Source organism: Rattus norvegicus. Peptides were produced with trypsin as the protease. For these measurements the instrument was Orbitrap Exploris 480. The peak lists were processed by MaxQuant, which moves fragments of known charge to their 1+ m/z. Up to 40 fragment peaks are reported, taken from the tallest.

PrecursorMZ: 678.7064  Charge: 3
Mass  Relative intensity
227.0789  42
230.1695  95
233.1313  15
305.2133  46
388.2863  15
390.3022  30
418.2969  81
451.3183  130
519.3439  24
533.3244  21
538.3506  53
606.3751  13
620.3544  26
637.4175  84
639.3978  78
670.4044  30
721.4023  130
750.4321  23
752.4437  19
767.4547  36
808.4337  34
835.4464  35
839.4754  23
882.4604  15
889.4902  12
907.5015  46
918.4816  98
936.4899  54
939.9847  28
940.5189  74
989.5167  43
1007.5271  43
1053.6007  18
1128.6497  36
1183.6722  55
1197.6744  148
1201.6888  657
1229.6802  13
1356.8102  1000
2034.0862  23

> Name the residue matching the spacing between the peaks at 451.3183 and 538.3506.
With a residue mass of 87.0320, serine (S) matches the gap of 87.0323.

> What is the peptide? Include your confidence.
(tmtpro)-EVSTNTAM(ox)IQTSK(tmtpro), 0.99

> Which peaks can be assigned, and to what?
y1 = 451.3183, b4 = 721.4023, b6-H2O = 918.4816, y3 = 639.3978, b6 = 936.4899, y2 = 538.3506, intact tag = 305.2133, b7 = 1007.5271, b7-H2O = 989.5167, y4 = 767.4547, b5 = 835.4464, b3 = 620.3544, y4-NH3 = 750.4321, p = 2034.0862, b2 = 533.3244

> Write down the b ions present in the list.
b2, b3, b4, b5, b6 and b7.